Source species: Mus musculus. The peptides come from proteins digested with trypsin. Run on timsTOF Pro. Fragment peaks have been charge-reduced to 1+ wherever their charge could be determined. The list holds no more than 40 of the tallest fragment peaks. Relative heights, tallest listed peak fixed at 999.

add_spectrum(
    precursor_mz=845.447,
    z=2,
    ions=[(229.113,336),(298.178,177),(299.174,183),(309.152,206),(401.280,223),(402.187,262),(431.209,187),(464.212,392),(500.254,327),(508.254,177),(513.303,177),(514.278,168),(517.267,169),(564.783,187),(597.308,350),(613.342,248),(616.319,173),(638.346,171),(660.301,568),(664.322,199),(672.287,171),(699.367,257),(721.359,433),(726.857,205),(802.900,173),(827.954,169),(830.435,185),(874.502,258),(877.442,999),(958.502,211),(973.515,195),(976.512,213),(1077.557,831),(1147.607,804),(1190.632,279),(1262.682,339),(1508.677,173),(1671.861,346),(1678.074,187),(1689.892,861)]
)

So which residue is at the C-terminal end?
Lysine, i.e. K.

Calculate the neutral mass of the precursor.
Result 1688.879 Da; calc: (m/z − 1.00728) × 2.

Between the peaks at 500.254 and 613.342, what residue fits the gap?
The match is leucine or isoleucine (L/I): gap 113.088, residue mass 113.084.

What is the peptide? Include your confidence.
VPTMALTVGVGTVMDAK
How sure: 0.99
Alternative assignments: n/a

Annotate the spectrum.
y4 (464.212), y6 (664.322), y7 (721.359), y9 (877.442), y10 (976.512), y11 (1077.557), y12 (1190.632), b3 (298.178), b5 (500.254), b6 (613.342), y10-H2O (958.502), parent (1689.892)

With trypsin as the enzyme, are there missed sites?
No missed sites.